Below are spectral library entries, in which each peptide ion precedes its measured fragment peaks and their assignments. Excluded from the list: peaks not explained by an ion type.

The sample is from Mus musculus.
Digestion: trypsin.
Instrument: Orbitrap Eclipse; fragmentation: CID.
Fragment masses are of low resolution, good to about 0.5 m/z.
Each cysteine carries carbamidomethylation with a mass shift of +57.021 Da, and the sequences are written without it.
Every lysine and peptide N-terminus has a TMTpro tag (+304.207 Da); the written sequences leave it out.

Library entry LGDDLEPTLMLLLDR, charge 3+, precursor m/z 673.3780
403.2[256] "y3"
536.2[834] "y9^2"
573.4[204] "b8^2"
600.8[274] "y10^2"
621.0[508] "b9-H2O^2"
629.6[458] "b9^2 or y5"
695.3[325] "b10^2"
751.8[463] "b11^2"
760.4[219] "y6"
808.4[852] "b12^2"
818.3[325] "b5"
819.4[121] "b5 iso1"
864.9[442] "b13^2"
873.5[146] "y7"
947.4[1000] "b6"
1071.5[444] "y9"
1072.5[135] "y9 iso1"
Probability: 99%

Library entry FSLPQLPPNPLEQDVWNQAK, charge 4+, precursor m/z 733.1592
382.9[25] "y4^2"
439.5[82] "b5^2"
451.4[149] "y1"
496.1[300] "b6^2"
522.4[165] "y2"
523.4[32] "y2 iso1"
634.4[37] "b3-H2O"
650.4[25] "y3"
652.4[156] "b3"
746.1[84] "b11-H2O^2"
764.4[33] "y4"
765.5[18] "y4 iso1"
816.6[29] "y11^2"
877.6[117] "b5"
878.6[45] "b5 iso1"
970.9[1000] "y14^2"
990.6[463] "b6 or b15^2"
Probability: 99%

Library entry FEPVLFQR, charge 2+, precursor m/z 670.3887
433.3[141] "y3-NH3"
546.4[81] "y4-NH3"
581.2[749] "b2"
660.4[112] "b3-H2O"
661.4[209] "precursor-H2O^2"
742.4[110] "y6-NH3"
759.5[1000] "y6"
777.5[307] "b4"
870.5[75] "y7-H2O"
888.5[401] "y7"
890.6[538] "b5"
1037.6[381] "b6"
Probability: 99%

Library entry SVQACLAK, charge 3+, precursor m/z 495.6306
318.3[39] "y3^2"
345.8[80] "b4^2"
398.3[99] "y4^2"
425.8[332] "b5^2"
434.0[59] "y5^2"
451.4[675] "y1"
452.5[63] "y1 iso1"
482.4[1000] "b6^2"
504.3[30] "y2-H2O"
517.9[833] "b7^2"
522.4[817] "y2"
619.4[54] "b3"
620.4[19] "b3 iso1"
635.5[107] "y3"
636.3[18] "y3 iso1"
690.6[117] "b4"
850.4[94] "b5"
851.3[23] "b5 iso1"
Probability: 99%

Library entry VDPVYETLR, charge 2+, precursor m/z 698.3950
376.2[41] "a1"
389.2[45] "y3"
404.4[56] "b1"
518.1[20] "y4"
519.4[559] "b2"
681.3[20] "y5"
689.3[42] "precursor-H2O^2"
715.4[93] "b4"
877.5[1000] "y7"
992.5[124] "y8"
1007.4[71] "b6"
1108.5[18] "b7"
1221.6[43] "b8"
1222.5[11] "b8 iso1"
Probability: 99%